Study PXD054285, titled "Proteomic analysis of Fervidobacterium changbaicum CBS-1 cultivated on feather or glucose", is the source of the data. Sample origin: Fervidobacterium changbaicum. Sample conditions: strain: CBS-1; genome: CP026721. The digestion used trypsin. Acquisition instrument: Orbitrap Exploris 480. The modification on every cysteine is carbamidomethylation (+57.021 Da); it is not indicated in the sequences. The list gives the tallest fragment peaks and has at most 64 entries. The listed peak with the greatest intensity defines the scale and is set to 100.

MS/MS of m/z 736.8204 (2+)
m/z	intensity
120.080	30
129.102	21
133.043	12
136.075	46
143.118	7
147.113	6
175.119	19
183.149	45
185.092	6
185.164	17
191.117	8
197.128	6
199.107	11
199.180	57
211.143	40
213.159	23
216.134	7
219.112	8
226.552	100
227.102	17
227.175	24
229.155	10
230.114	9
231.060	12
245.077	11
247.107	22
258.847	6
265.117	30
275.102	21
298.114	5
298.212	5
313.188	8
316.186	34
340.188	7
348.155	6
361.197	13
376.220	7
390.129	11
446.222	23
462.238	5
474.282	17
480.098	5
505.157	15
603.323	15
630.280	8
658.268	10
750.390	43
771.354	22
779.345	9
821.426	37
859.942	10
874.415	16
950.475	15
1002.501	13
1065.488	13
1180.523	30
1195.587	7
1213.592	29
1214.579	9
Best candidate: EYDDEAFEIWR - 0.99
Mods: none
Calculated mass: 1471.6256 Da
Cleavages seen: 9 of 10
From protein: Alanine--tRNA ligase (alaS, A0AAE5XBR6)
Position in protein: 128-138
Protein's organism: Fervidobacterium changbaicum
Neutral mass: 1471.626 Da
Termini: one end was not made by the enzyme
Annotation: {"136.075": "Y immonium", "750.390": "y(5)+", "821.426": "y(6)+", "120.080": "F immonium", "265.117": "a(2)+", "1180.523": "y(9)+", "275.102": "b(2)-H2O+", "175.119": "y(1)+", "474.282": "y(3)+", "603.323": "y(4)+", "950.475": "y(7)+", "505.157": "b(4)-H2O+", "361.197": "y(2)+", "1065.488": "y(8)+", "390.129": "b(3)-H2O+", "348.155": "internal EAF"}